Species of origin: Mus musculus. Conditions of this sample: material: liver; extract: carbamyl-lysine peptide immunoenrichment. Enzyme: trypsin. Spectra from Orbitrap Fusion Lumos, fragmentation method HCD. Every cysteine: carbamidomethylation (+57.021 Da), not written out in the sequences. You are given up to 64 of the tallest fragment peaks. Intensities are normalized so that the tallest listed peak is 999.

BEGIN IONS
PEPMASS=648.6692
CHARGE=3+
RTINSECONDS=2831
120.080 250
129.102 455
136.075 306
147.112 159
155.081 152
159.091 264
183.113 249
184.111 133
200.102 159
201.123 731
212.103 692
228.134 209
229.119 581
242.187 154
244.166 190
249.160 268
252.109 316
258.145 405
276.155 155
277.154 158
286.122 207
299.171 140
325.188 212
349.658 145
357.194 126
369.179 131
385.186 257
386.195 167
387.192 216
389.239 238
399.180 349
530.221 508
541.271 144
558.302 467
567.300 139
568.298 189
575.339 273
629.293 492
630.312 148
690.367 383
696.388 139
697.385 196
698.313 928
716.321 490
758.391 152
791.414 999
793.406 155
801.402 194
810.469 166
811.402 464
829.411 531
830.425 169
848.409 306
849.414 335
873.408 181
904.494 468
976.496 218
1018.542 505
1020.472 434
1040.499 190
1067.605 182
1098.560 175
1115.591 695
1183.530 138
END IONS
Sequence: HNFMVSLPNITDSVIEK (confidence 0.99)
Precursor error: +1.8 ppm; Backbone bonds with an ion: 14 of 16; Protein: Interferon-inducible GTPase 1 (Iigp1, Q9QZ85); Location: 257-273; Organism: Mus musculus; Measured neutral mass: 1942.986 Da
Assignments: imm. F at 120.080, y1-H2O at 129.102, y1 at 147.112, internal SL-H2O at 183.113, internal SL at 201.123, internal PN at 212.103, internal NI at 228.134, b2 at 252.109, y2-H2O at 258.145, y2 at 276.155, internal LPN at 325.188, b6-H2O++ at 349.658, y3 at 389.239, b3 at 399.180, b4 at 530.221, y10++ at 558.302, b10-H2O++ at 568.298, y5 at 575.339, b5 at 629.293, y6 at 690.367, b6-H2O at 698.313, b6 at 716.321, y7 at 791.414, b7-H2O at 811.402, b7 at 829.411, y8 at 904.494, y9 at 1018.542, b9 at 1040.499, y10-NH3 at 1098.560, y10 at 1115.591